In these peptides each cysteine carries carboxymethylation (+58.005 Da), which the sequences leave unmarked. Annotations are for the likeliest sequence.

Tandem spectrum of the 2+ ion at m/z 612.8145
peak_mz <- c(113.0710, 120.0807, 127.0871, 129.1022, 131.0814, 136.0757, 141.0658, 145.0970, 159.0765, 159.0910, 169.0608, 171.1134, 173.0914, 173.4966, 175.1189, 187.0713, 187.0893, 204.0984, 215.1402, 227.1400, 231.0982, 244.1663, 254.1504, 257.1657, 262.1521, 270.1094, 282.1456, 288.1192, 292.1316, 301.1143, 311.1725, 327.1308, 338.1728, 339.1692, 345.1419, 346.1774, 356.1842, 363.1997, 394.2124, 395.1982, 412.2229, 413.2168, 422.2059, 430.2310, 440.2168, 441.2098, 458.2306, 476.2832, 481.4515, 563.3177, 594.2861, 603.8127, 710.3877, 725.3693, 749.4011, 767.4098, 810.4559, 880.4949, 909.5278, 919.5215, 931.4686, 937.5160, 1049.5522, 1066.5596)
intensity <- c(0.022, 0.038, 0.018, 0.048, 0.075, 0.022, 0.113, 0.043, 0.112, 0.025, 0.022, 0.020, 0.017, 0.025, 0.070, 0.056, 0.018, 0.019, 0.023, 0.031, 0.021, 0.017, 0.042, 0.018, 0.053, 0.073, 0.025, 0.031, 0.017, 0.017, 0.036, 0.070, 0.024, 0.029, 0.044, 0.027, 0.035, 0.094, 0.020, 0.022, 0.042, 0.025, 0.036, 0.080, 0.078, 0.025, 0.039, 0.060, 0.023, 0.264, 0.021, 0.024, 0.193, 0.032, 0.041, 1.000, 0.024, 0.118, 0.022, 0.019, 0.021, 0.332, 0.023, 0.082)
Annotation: y1 at 175.1189; y2 at 262.1521; y3 at 363.1997; y4 at 476.2832; y5 at 563.3177; y6 at 710.3877; y7 at 767.4098; y8 at 880.4949; y9 at 937.5160; y10 at 1066.5596; b2 at 159.0765; b3 at 288.1192; b4 at 345.1419; b5 at 458.2306; y3-17 at 346.1774; y7-18 at 749.4011; b2-18 at 141.0658; b3-18 at 270.1094; b4-18 at 327.1308; b5-18 at 440.2168; a2 at 131.0814; a5 at 430.2310; p-18^2+ at 603.8127; int. EG-18 at 169.0608; int. GL at 171.1134; int. EG at 187.0713; int. IT at 215.1402; int. TE at 231.0982; int. GFS at 292.1316; F immonium at 120.0807
Likeliest peptide: GTEGLGFSITSR - near certain
Chemical formula: C52H85N15O19
Monoisotopic mass: 1223.6146 Da
Error: -0.1 ppm
Matched intensity: 79%
Bonds covered: 10 of 11
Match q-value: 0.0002
Species: Homo sapiens
Neutral mass: 1223.614 Da

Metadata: Organism(s): Homo sapiens. Conditions of this sample: material: immortalized podocytes, streptavidin pulldown; treatment: BioID bait Rac1; genotype: wild type. Digestion: trypsin. The instrument was Orbitrap Fusion.